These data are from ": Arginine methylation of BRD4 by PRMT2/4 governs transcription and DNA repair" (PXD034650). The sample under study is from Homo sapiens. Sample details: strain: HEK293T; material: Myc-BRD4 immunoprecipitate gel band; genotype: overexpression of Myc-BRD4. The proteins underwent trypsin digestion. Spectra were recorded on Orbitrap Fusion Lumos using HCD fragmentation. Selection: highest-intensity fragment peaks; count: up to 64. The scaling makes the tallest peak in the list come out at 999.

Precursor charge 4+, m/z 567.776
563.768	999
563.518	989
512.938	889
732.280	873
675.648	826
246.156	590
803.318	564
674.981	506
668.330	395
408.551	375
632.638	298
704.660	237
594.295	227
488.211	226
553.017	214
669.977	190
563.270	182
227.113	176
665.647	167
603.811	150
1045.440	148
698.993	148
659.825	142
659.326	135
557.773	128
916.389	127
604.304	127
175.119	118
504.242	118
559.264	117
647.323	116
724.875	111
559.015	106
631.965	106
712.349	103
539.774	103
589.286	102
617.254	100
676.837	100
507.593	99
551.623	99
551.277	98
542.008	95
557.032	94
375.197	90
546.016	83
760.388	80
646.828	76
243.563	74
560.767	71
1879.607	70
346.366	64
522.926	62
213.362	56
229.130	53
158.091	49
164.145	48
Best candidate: SREDEDALEQARRAHEEAR - firm, 99%
Formula: C89H146N34O36
Calculated monoisotopic mass: 2267.0639 Da
Cleavages seen: 13 of 18
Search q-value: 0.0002
Protein: Bromodomain-containing protein 4 (BRD4, O60885)
Location: 1262-1280
Organism: Homo sapiens
Assignments: 158.091 [y_1-17] | 175.119 [y_1] | 227.113 [b_2-17] | 229.130 [y_2-17] | 246.156 [y_2] | 375.197 [y_3] | 408.551 [y_10^3] | 488.211 [b_4] | 504.242 [y_4] | 512.938 [y_13^3] | 539.774 [y_9-17^2] | 546.016 [y_18^4] | 551.277 [y_14^3] | 563.270 [precursor-18^4] | 563.518 [precursor-17^4] | 563.768 [precursor-17^4 iso1] | 594.295 [y_15^3] | 603.811 [y_10-17^2] | 617.254 [b_5] | 631.965 [b_16^3] | 632.638 [y_16^3] | 668.330 [y_11-17^2] | 674.981 [b_17^3] | 675.648 [y_17^3] | 676.837 [y_11^2] | 724.875 [y_12-17^2] | 732.280 [b_6] | 760.388 [y_13-17^2] | 803.318 [b_7] | 1045.440 [b_9]